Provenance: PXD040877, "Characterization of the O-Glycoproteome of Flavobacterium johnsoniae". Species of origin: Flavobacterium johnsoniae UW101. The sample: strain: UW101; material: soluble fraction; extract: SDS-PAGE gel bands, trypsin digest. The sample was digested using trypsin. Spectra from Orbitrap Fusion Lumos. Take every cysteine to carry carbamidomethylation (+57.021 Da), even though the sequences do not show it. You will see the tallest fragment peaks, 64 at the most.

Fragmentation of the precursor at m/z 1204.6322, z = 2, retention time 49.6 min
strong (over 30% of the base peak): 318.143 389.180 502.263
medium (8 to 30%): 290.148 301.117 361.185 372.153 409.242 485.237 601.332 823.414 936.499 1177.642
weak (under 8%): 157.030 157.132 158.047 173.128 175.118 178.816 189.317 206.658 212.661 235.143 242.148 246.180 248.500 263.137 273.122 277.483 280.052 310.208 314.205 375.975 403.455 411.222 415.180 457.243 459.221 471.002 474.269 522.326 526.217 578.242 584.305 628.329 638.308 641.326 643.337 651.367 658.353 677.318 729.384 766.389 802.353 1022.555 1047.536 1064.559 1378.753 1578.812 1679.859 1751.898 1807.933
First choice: (+26.02)-QYALVGATSNSILQLGDEIYVK
ID confidence: high
Modifications: an acetaldehyde adduct on the N-terminus
Calculated mass: 2407.2635 Da
Precursor error: -5.7 ppm
Share of listed intensity explained: 80%
Bond coverage: 15 of 21
Protein: Ribonuclease R (rnr, A5FL71)
Location: 685-706
Organism: Flavobacterium johnsoniae
Precursor neutral mass: 2407.250 Da
Peaks accounted for: y(2) (246.180) | y(3) (409.242) | y(4) (522.326) | y(5) (651.367) | y(6) (766.389) | y(7) (823.414) | y(8) (936.499) | y(9) (1064.559) | y(10) (1177.642) | y(17) (1807.933) | b(2) (318.143) | b(3) (389.180) | b(4) (502.263) | b(5) (601.332) | b(6) (658.353) | b(7) (729.384) | y(9)-NH3 (1047.536) | b(2)-NH3 (301.117) | b(3)-NH3 (372.153) | b(4)-NH3 (485.237) | b(5)-NH3 (584.305) | b(6)-NH3 (641.326) | a(2) (290.148) | a(3) (361.185) | a(4) (474.269) | internal YV-CO (235.143) | internal LQ (242.148) | internal YV (263.137) | internal SIL (314.205) | internal LGDE (415.180)